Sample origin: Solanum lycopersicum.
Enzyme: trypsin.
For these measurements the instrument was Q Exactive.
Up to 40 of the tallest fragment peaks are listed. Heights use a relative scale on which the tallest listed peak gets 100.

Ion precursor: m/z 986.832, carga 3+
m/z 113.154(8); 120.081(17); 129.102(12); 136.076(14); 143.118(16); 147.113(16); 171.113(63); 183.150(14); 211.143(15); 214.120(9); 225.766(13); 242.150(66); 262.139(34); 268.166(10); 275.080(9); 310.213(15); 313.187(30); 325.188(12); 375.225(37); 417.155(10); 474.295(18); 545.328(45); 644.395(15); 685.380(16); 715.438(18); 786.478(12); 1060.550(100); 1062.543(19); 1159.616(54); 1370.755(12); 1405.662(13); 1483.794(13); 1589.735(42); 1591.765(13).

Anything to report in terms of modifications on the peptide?
Reportable modification: yes; carbamidomethylation on C21.

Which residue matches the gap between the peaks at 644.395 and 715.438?
The gap is 71.043, which matches alanine (A), residue mass 71.037.

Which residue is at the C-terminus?
Lysine, K.

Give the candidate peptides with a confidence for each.
VAAAINYGDHGSTFAGGPLVC[Carbamidomethyl]NAAVAVLDK, probability 99%

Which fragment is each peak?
{"1060.55": "y(10)", "242.15": "b(3)", "171.11": "b(2)", "1159.62": "y(11)", "545.33": "y(5)", "1589.74": "b(17)", "375.23": "y(3)", "262.14": "y(2)", "313.19": "b(4)", "715.44": "y(7)", "474.30": "y(4)", "120.08": "Imm-F", "143.12": "a(2)", "147.11": "y(1)", "685.38": "y(13)(2+)", "211.14": "PL internal", "644.40": "y(6)", "310.21": "PLV internal", "136.08": "Imm-Y", "183.15": "PL-CO internal", "1483.79": "y(15)", "786.48": "y(8)", "129.10": "y(1)-H2O", "325.19": "GGPL internal", "417.16": "C[Carbamidomethyl]NAA internal", "268.17": "GPL internal", "214.12": "AAA internal", "275.08": "C[Carbamidomethyl]N internal"}

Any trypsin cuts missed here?
No site was missed.

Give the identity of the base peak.
The identity of the m/z 1060.550 peak is y(10): the last 10 residues (CNAAVAVLDK), charge 1+.

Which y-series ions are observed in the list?
y1, y2, y3, y4, y5, y6, y7, y8, y10, y11, y13 and y15.